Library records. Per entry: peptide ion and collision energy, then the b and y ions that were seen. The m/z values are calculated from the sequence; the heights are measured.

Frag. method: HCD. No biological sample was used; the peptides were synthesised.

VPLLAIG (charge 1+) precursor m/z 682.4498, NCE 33
189.12; 13 <y2>,
197.13; 44 <b2>,
260.16; 3 <y3>,
310.21; 67 <b3>,
373.24; 4 <y4>,
423.30; 58 <b4>,
494.33; 100 <b5>,
583.38; 15 <y6>,
607.42; 23 <b6>

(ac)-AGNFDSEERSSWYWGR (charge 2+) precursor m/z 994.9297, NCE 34
171.08; 7 <b2>,
175.12; 32 <y1>,
232.14; 17 <y2>,
285.12; 22 <b3>,
418.22; 18 <y3>,
432.19; 9 <b4>,
547.21; 4 <b5>,
549.27; 28 <y8^2>,
581.28; 14 <y4>,
613.79; 31 <y9^2>,
678.31; 4 <y10^2>,
721.83; 100 <y11^2>,
767.36; 7 <y5>,
779.34; 4 <y12^2>,
854.39; 12 <y6>,
938.41; 2 <y15^2>,
941.43; 22 <y7>,
1048.43; 5 <b9>,
1222.50; 6 <b11>,
1408.58; 8 <b12>,
1571.64; 7 <b13>

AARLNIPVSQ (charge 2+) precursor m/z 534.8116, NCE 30
147.08; 38 <y1>,
234.11; 100 <y2>,
299.18; 2 <b3>,
320.20; 3 <b6^2>,
333.18; 1 <y3>,
368.73; 26 <b7^2>,
418.26; 3 <b8^2>,
430.23; 48 <y4>,
461.78; 3 <b9^2>,
526.31; 11 <b5>,
543.31; 2 <y5>,
639.39; 80 <b6>,
736.45; 2 <b7>,
835.51; 78 <b8>,
922.55; 27 <b9>

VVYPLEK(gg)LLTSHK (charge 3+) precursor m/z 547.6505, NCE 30
147.11; 2 <y1>,
199.14; 23 <b2>,
284.17; 3 <y2>,
362.21; 2 <b3>,
371.20; 3 <y3>,
472.25; 6 <y4>,
535.30; 2 <y8^2>,
585.34; 5 <y5>,
591.85; 7 <y9^2>,
640.37; 70 <y10^2>,
698.42; 3 <y6>,
721.90; 100 <y11^2>,
771.44; 7 <y12^2>,
940.56; 3 <y7>,
1069.60; 5 <y8>,
1182.68; 3 <y9>,
1279.74; 2 <y10>

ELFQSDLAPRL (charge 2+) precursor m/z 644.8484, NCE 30
132.10; 11 <y1>,
243.13; 40 <b2>,
288.20; 2 <y2>,
385.26; 52 <y3>,
390.20; 5 <b3>,
450.25; 6 <y8^2>,
456.29; 41 <y4>,
518.26; 3 <b4>,
523.79; 5 <y9^2>,
569.38; 35 <y5>,
684.40; 31 <y6>,
771.44; 100 <y7>,
899.49; 52 <y8>,
1046.56; 37 <y9>,
1157.59; 4 <b10>

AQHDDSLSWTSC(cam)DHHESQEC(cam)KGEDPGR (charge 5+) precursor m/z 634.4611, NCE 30
175.12; 4 <y1>,
200.10; 2 <b2>,
327.63; 3 <b6^2>,
329.19; 100 <y3>,
337.16; 4 <b3>,
427.69; 1 <b8^2>,
444.22; 3 <y4>,
452.19; 3 <b4>,
459.71; 5 <y8^2>,
510.22; 1 <y13^3>,
555.91; 5 <y14^3>,
567.22; 6 <b5>,
573.26; 1 <y5>,
594.25; 3 <y15^3>,
630.28; 18 <y6>,
631.78; 5 <y11^2>,
647.59; 7 <y16^3>,
654.25; 29 <b6>,
676.60; 25 <y17^3>,
696.30; 5 <y12^2>,
710.29; 49 <y18^3>,
752.29; 2 <b13^2>,
758.38; 5 <y7>,
764.83; 5 <y13^2>,
767.33; 20 <b7>,
772.31; 16 <y19^3>,
801.32; 17 <y20^3>,
833.36; 6 <y14^2>,
854.36; 17 <b8>,
918.41; 3 <y8>,
970.88; 3 <y16^2>,
1014.40; 6 <y17^2>,
1040.44; 1 <b9>,
1064.92; 3 <y18^2>

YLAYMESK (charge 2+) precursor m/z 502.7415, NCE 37
147.11; 23 <y1>,
234.14; 100 <y2>,
277.15; 41 <b2>,
348.19; 23 <b3>,
363.19; 41 <y3>,
494.23; 55 <y4>,
657.29; 32 <y5>,
728.33; 68 <y6>,
841.41; 14 <y7>

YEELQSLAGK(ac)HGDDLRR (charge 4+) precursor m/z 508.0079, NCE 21
222.66; 51 <y3^2>,
280.17; 5 <y4^2>,
293.11; 55 <b2>,
365.86; 7 <y9^3>,
366.19; 4 <y6^2>,
389.54; 9 <y10^3>,
422.16; 17 <b3>,
427.23; 6 <y11^3>,
434.72; 5 <y7^2>,
456.24; 17 <y12^3>,
498.93; 23 <y13^3>,
519.78; 2 <y8^2>,
535.24; 9 <b4>,
536.63; 28 <y14^3>,
548.29; 38 <y9^2>,
579.64; 100 <y15^3>,
583.80; 79 <y10^2>,
622.65; 23 <y16^3>,
640.35; 14 <y11^2>,
663.30; 5 <b5>,
683.86; 45 <y12^2>,
747.89; 20 <y13^2>,
750.33; 11 <b6>,
793.36; 17 <b14^2>,
804.43; 2 <y14^2>,
863.41; 2 <b7>

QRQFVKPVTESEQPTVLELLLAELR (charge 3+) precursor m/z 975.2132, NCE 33
175.12; 17 <y1>,
285.17; 7 <b2>,
288.20; 20 <y2>,
442.76; 4 <b7^2>,
488.28; 7 <y4>,
560.29; 9 <b4>,
601.37; 15 <y5>,
659.36; 43 <b5>,
683.92; 7 <y12^2>,
714.45; 21 <y6>,
715.38; 7 <b12^2>,
779.40; 16 <b13^2>,
787.46; 51 <b6>,
827.53; 24 <y7>,
827.93; 5 <b14^2>,
878.45; 6 <b15^2>,
956.58; 33 <y8>,
983.58; 9 <b8>,
984.53; 7 <b17^2>,
1069.66; 57 <y9>,
1168.73; 15 <y10>,
1213.67; 7 <b10>,
1218.68; 5 <b21^2>,
1269.78; 17 <y11>,
1366.83; 100 <y12>,
1429.74; 12 <b12>,
1494.89; 6 <y13>,
1557.80; 13 <b13>,
1710.96; 5 <y15>